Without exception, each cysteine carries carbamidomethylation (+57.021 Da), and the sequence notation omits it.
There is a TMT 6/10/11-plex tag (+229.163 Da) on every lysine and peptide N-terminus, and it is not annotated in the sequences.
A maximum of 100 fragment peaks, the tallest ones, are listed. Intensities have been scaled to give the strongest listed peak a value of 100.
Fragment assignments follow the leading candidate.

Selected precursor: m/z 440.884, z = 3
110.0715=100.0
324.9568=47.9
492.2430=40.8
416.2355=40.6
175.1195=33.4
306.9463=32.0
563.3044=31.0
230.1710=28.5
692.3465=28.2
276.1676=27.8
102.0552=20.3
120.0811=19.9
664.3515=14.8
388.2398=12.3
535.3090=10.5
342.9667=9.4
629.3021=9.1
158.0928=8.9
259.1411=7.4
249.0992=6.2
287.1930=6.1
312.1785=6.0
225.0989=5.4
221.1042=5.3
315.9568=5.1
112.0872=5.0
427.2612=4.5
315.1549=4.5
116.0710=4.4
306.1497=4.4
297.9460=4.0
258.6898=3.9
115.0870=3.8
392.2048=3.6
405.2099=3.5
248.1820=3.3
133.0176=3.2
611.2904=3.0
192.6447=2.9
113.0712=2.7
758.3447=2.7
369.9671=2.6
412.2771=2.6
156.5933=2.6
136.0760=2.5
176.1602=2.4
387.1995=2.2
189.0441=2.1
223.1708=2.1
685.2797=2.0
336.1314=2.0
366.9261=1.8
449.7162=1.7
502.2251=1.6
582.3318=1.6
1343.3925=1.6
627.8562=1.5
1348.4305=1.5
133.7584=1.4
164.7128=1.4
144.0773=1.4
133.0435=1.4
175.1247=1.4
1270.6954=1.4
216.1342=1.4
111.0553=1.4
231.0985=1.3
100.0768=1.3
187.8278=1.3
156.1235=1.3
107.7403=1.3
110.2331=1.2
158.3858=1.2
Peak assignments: {"imm(H)": 110.0715, "y4": 492.2430, "b2": 416.2355, "y1": 175.1195, "b3": 563.3044, "intact tag": 230.1710, "b4": 692.3465, "y2": 276.1676, "imm(E)": 102.0552, "imm(F)": 120.0811, "a4": 664.3515, "a2": 388.2398, "a3": 535.3090, "y5": 629.3021, "y1-NH3": 158.0928, "y2-NH3": 259.1411, "b1": 287.1930, "internal HS": 225.0989, "imm(R-NH3)": 112.0872, "y5 2+": 315.1549, "y5-H2O 2+": 306.1497, "y3": 405.2099, "y5-H2O": 611.2904, "y6": 758.3447, "y3-H2O": 387.1995, "b6-H2O 2+": 449.7162, "internal ET": 231.0985}
Plausible peptides:
  GEFEHSETR, 99%
Elemental formula: C53[13C]4H86N15[15N]O20
Intensity explained: 71%
Bond coverage: 8 of 8
Protein: RNA-binding protein 6 (RBM6, P78332)
Protein positions: 332-340
Protein's organism: Homo sapiens
Measured neutral mass: 1319.630 Da
Order not fixed by the main ion series: none

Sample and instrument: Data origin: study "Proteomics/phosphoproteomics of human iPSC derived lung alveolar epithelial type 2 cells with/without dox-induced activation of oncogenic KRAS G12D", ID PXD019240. Organism: Homo sapiens. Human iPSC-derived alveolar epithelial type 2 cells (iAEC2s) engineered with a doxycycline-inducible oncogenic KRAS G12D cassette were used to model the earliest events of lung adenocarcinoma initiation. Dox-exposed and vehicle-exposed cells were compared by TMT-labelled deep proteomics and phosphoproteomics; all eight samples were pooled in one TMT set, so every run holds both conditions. The sample: strain: iPSC line with NKX2-1 GFP and SFTPC tdTomato reporters; material: iPSC-derived alveolar epithelial type 2 cells; genotype: doxycycline-inducible KRAS G12D in AAVS1; extract: whole proteome; tmt mix: doxycycline vs vehicle. Protein digestion was performed with trypsin. Instrument used: Q Exactive HF-X. The peak lists were processed by MaxQuant, which moves fragments of known charge to their 1+ m/z.